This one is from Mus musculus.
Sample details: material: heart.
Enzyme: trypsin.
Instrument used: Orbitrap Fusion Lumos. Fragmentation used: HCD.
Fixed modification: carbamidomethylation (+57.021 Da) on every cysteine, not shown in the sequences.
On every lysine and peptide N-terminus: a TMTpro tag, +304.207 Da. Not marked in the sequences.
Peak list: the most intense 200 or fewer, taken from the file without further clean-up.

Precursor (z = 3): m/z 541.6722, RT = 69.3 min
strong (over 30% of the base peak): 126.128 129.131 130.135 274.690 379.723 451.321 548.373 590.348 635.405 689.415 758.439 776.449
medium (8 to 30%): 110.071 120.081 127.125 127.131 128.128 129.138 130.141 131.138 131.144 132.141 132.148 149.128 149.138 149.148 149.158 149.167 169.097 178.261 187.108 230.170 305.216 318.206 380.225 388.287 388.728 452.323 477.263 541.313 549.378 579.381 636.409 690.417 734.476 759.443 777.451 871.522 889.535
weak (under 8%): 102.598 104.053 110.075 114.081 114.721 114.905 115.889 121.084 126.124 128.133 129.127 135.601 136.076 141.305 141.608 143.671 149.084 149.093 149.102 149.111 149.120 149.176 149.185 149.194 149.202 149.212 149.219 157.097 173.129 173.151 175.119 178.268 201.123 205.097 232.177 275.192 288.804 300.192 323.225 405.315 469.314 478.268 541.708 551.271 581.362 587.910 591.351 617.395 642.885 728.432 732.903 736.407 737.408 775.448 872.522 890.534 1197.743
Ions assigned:
  126.124 reporter ion
  126.128 reporter ion
  127.125 reporter ion
  127.131 reporter ion
  128.128 reporter ion
  128.133 reporter ion
  129.127 reporter ion
  129.131 reporter ion
  129.138 reporter ion
  130.135 reporter ion
  130.141 reporter ion
  131.138 reporter ion
  131.144 reporter ion
  132.141 reporter ion
  132.148 reporter ion
  169.097 internal VS-18
  173.129 internal SL-28
  187.108 internal VS
  201.123 internal SL
  274.690 y2^2
  275.192 y2^2+i
  300.192 internal IVS
  305.216 intact tag
  318.206 y3^2
  451.321 y1
  452.323 y1+i
  477.263 b2
  478.268 b2+i
  548.373 y2
  549.378 y2+i
  590.348 b3
  591.351 b3+i
  617.395 y3-18
  635.405 y3
  636.409 y3+i
  689.415 b4
  690.417 b4+i
  734.476 y4
  758.439 b5-18
  759.443 b5-18+i
  776.449 b5
  777.451 b5+i
  871.522 b6-18
  872.522 b6-18+i
  889.535 b6
  890.534 b6+i
Interpretation: GDIVSLVSPK
Certainty: confident, 99%
PTMs: only the fixed ones | Formula: C61[13C]14H129N13[15N]4O21 | Monoisotopic mass: 1621.9900 Da | Matched intensity: 74% | Species: Mus musculus | Residues whose order the peaks leave open: G1-D2